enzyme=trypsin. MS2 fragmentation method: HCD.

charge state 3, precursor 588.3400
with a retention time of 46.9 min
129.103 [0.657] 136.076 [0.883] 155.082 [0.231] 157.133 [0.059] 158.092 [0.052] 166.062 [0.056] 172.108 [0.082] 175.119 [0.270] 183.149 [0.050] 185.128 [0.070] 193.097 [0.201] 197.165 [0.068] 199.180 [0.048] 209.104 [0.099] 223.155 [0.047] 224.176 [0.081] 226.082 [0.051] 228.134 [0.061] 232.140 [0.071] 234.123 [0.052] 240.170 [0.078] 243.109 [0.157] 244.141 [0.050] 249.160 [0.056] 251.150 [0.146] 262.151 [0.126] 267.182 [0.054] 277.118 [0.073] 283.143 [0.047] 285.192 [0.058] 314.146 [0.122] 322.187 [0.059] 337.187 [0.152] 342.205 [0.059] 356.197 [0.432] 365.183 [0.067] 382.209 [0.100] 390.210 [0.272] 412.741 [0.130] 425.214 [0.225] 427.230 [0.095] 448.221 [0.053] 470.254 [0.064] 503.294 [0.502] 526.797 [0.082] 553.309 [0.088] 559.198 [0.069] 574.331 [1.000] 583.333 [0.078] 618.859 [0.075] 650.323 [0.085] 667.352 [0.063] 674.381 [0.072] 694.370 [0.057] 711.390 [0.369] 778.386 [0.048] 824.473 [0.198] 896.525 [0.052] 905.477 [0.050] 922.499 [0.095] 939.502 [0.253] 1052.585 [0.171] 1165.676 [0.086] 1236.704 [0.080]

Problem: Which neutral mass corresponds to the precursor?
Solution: A neutral mass of 1761.998 Da follows from (m/z − 1.00728) × 3.

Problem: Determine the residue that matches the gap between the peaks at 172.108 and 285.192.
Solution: A residue mass of 113.084, that of leucine or isoleucine (L/I), matches the observed gap of 113.084.

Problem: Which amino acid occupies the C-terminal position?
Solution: R, arginine.

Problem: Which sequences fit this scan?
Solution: (carb)-KLNQALLDLHALGSAR (confidence 90%)

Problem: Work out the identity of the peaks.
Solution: y6 574.331, y5 503.294, y7²⁺ 356.197, y7 711.390, y4 390.210, y1 175.119, y9 939.502, y8 824.473, y10 1052.585, internal NQ 243.109, internal LH 251.150, y8²⁺ 412.741, internal NQA 314.146, b3-NH3 382.209, internal HA 209.104, internal LNQA 427.230, b8-NH3 922.499, y11 1165.676, b1 172.108, y10²⁺ 526.797, y12 1236.704, y11²⁺ 583.333, y12²⁺ 618.859, internal AL 185.128, y9²⁺ 470.254, internal LN 228.134, internal AL-CO 157.133, internal LLD 342.205, internal LHA 322.187, b2 285.192, y7-NH3 694.370, b2-H2O 267.182, y1-NH3 158.092, internal LH-CO 223.155

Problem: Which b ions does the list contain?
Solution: b1 and b2.

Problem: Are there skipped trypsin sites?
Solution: 1: after K1.

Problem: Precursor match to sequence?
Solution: The computed m/z is 588.3356; the error is therefore +7.5 ppm.

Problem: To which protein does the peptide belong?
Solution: Ferritin light chain (FTL, P02792), residues 106 to 121.